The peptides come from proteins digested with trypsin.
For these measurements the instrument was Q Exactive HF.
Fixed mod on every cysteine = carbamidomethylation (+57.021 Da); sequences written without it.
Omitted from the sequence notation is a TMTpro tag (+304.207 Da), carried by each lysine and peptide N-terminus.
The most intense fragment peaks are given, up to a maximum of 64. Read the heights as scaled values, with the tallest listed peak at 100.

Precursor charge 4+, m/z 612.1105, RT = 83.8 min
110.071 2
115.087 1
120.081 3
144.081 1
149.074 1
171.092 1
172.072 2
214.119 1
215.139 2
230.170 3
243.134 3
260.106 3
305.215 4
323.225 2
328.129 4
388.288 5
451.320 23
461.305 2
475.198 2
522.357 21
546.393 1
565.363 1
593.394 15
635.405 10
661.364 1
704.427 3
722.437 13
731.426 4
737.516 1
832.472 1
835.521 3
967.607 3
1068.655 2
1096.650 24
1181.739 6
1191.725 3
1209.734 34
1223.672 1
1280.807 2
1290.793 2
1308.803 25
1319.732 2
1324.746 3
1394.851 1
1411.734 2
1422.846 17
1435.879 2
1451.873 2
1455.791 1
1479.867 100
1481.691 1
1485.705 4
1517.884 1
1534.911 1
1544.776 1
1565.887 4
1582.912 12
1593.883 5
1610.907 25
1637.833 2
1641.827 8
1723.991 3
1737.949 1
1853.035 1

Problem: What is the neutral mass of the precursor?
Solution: First m/z − 1.00728, then × 4: 2444.413 Da.

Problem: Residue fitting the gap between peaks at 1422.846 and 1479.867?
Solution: The residue mass of glycine (G) is 57.021, which matches the gap of 57.021.

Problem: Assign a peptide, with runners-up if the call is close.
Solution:
* KTEEIVNGMIEAAK: 99%

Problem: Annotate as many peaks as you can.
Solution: 451.320 (y1), 522.357 (y2), 593.394 (y3), 722.437 (y4), 835.521 (y5), 737.516 (b1), 967.607 (b3), 1096.650 (b4), 1209.734 (b5), 1308.803 (b6), 1422.846 (b7), 1479.867 (b8), 1610.907 (b9), 1723.991 (b10), 1853.035 (b11), 704.427 (y4-H2O), 1191.725 (b5-H2O), 1290.793 (b6-H2O), 731.426 (b8-H2O^2+), 1593.883 (b9-NH3), 1068.655 (a4), 1181.739 (a5), 1280.807 (a6), 1394.851 (a7), 1451.873 (a8), 1582.912 (a9), 172.072 (internal NG), 214.119 (internal VN), 215.139 (internal EI-CO), 243.134 (internal EI), 305.215 (whole tag)

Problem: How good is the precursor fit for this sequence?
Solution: Against the calculated m/z of 612.1105, the error is -0.1 ppm.

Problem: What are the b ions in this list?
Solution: b1, b3, b4, b5, b6, b7, b8, b9, b10 and b11.

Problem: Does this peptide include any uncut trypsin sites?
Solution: It contains 1, located after K1.